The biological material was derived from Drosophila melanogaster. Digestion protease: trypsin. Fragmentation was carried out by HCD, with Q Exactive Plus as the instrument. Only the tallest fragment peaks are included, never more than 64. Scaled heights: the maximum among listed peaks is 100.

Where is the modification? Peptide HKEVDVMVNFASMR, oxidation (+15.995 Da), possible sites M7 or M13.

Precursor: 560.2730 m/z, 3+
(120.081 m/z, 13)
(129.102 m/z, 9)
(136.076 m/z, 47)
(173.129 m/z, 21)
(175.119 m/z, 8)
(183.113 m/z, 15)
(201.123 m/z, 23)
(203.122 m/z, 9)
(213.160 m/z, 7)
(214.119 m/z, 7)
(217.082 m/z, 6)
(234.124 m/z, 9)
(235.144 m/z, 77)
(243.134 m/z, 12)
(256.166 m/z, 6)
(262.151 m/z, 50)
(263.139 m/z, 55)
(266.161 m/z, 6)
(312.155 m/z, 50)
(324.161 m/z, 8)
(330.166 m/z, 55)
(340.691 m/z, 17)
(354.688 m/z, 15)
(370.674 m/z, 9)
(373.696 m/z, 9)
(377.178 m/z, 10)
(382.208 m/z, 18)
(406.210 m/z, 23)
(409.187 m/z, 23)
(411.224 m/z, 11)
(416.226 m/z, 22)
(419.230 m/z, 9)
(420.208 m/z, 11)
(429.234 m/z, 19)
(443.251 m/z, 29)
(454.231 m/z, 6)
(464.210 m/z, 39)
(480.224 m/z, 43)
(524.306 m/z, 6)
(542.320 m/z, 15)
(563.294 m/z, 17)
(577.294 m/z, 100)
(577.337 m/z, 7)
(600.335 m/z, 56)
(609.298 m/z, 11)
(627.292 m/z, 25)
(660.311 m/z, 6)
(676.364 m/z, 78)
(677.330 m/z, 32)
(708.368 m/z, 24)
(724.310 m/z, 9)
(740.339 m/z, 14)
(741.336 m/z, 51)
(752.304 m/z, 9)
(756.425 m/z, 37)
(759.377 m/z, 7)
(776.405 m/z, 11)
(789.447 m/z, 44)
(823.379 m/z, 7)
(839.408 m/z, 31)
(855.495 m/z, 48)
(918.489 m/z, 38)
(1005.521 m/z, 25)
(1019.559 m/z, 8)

M13 carries the modification: HKEVDVMVNFASM(+15.99)R. For y(4)+ at 480.224, y(6)+ at 741.336 and b(7)+ at 839.408, M13 gives a match and placement on M7 gives none.

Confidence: 99%
Assigned peaks: y(1)+ (175.119); y(3)+ (409.187); y(4)+ (480.224); y(5)+ (627.292); y(6)+ (741.336); b(2)+ (266.161); b(5)+ (609.298); b(6)+ (708.368); b(6)++ (354.688); b(7)+ (839.408); b(7)++ (420.208); y(4)-CH4SO+ (416.226); y(5)-CH4SO+ (563.294); y(6)-NH3+ (724.310); y(7)-CH4SO+ (776.405); y(7)-NH3+ (823.379); immonium F (120.081)
Probable co-eluting peptide: LSELVLSDSR/2 at m/z 559.80, with b(2)+ (201.123); y(2)+ (262.151); b(3)+ (330.166); y(3)+ (377.178); b(4)+ (443.251); y(4)+ (464.210); b(5)+ (542.320); y(5)+ (577.294); y(6)+ (676.364); y(7)+ (789.447); y(8)+ (918.489); y(9)+ (1005.521)